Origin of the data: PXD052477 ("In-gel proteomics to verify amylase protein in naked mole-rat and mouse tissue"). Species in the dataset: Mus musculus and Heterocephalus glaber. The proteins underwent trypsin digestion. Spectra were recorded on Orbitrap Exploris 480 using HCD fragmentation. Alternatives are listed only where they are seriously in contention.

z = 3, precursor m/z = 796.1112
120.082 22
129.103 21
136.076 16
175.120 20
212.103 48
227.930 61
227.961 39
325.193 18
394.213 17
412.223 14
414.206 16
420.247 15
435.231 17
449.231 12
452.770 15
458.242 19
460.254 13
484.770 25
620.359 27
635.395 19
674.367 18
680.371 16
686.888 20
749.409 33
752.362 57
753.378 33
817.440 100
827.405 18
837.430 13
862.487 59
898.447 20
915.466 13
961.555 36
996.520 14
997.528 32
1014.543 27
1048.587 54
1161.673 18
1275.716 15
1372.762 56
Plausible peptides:
1) QNVNKLM(ox)AVPNLSVLETVSSVK 90%
Calculated mass: 2385.2937 Da; Intensity explained: 53%; Precursor neutral mass: 2385.312 Da; Order taken from the database: Q1-A8, T17-V18, S19-K22
Annotated peaks: 129.10: y1-H2O, 212.10: internal PN, 414.21: b7-NH3(2+), 420.25: y4, 449.23: b8-H2O(2+), 458.24: b8(2+), 620.36: y6, 680.37: b6-NH3, 686.89: y13(2+), 749.41: y7, 827.41: b7-NH3, 862.49: y8, 898.45: b8-NH3, 915.47: b8, 961.56: y9, 996.52: b9-H2O, 997.53: b9-NH3, 1014.54: b9, 1048.59: y10, 1161.67: y11, 1275.72: y12, 1372.76: y13